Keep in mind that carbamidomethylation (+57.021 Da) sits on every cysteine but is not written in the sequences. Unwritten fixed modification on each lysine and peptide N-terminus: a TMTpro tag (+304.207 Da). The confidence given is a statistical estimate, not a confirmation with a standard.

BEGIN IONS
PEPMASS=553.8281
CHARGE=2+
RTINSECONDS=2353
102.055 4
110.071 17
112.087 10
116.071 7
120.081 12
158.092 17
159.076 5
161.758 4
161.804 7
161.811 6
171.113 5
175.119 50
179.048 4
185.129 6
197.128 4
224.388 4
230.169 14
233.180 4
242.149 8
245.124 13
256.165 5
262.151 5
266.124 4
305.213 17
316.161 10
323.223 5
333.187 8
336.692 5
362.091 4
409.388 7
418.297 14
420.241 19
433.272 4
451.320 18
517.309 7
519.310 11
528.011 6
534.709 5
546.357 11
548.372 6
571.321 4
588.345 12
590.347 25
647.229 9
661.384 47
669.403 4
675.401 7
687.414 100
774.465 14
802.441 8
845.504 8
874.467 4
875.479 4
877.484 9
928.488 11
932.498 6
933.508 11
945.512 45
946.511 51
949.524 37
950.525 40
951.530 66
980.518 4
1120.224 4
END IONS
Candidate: DVAALASR, firm, 99%
Mods: only the fixed ones
Molecular formula: C41[13C]7H84N12[15N]2O15
Calculated mass: 1105.6416 Da
Error: +0.0 ppm
Cleavages seen: 7 of 7
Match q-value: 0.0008
Protein: Biogenesis of lysosome-related organelles complex 1 subunit 3 (BLOC1S3, Q6QNY0)
Residues: 138-145
Protein's organism: Homo sapiens
Measured neutral mass: 1105.642 Da
Order taken from the database: none
Fragment annotation: 112.087 is immonium R-NH3, 158.092 is y1-NH3, 175.119 is y1, 242.149 is int VAA, 245.124 is y2-NH3, 256.165 is int AAL, 262.151 is y2, 305.213 is tag ion, 316.161 is y3-NH3, 333.187 is y3, 420.241 is b1, 517.309 is y5, 519.310 is b2, 571.321 is y6-NH3, 588.345 is y6, 590.347 is b3, 661.384 is b4, 669.403 is y7-H2O, 687.414 is y7, 774.465 is b5, 845.504 is b6

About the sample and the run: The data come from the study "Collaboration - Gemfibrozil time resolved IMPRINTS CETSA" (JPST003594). Sample source (organism): Homo sapiens. Sample conditions: strain: PC3; fraction: 7. Proteins were cut into peptides with trypsin. Acquisition: HCD on Q Exactive.